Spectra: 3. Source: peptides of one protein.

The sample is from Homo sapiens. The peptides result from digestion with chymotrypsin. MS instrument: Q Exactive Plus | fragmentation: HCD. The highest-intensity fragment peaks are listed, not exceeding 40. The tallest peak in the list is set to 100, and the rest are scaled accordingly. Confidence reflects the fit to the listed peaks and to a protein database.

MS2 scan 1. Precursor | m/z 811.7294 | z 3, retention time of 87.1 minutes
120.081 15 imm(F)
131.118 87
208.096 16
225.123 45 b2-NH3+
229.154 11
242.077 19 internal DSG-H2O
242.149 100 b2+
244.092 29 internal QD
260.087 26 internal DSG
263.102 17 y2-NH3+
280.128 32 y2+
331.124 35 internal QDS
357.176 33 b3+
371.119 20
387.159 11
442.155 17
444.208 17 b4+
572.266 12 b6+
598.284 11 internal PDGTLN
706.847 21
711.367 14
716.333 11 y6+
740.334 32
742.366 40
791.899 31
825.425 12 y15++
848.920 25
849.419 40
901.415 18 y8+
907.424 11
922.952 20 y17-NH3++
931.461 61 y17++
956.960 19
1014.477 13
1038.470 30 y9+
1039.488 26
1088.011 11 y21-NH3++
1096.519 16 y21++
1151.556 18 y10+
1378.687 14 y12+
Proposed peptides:
1) LQDSGAPDGTLNIIHGQHEAVNF - high, 99%

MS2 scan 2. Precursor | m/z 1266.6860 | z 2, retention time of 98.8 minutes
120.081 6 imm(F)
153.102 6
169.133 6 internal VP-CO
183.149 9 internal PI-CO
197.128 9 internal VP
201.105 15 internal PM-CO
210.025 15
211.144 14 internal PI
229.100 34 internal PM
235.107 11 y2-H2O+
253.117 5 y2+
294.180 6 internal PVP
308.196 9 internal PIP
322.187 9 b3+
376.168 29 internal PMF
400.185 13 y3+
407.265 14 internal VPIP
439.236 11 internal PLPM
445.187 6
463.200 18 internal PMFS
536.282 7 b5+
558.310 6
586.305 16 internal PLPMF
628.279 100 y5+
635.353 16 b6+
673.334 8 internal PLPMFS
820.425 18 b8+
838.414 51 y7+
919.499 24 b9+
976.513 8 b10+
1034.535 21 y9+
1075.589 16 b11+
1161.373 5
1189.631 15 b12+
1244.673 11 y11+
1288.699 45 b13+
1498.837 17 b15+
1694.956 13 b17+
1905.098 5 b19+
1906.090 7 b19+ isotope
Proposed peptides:
1) AHLVDVGQVGVNVPIPVPLPMFSF - high, 99%

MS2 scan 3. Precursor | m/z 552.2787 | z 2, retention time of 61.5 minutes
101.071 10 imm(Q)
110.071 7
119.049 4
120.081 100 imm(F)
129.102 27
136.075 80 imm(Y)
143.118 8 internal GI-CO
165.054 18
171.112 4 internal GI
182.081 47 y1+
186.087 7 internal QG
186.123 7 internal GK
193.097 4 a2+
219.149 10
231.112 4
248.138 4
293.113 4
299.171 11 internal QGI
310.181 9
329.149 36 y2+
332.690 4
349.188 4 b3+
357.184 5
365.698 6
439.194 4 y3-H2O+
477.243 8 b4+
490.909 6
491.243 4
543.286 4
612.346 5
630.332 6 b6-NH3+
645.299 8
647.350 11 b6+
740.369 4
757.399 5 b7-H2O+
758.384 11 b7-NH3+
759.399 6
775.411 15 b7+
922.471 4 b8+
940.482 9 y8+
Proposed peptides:
1) YGKQGIQFY - high, 99%

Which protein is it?
Methylmalonate-semialdehyde/malonate-semialdehyde dehydrogenase [acylating], mitochondrial (ALDH6A1, Q02252).

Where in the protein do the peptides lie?
LQDSGAPDGTLNIIHGQHEAVNF (225-247), AHLVDVGQVGVNVPIPVPLPMFSF (461-484), YGKQGIQFY (498-506).

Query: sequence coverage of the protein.
56/535 residues (10%).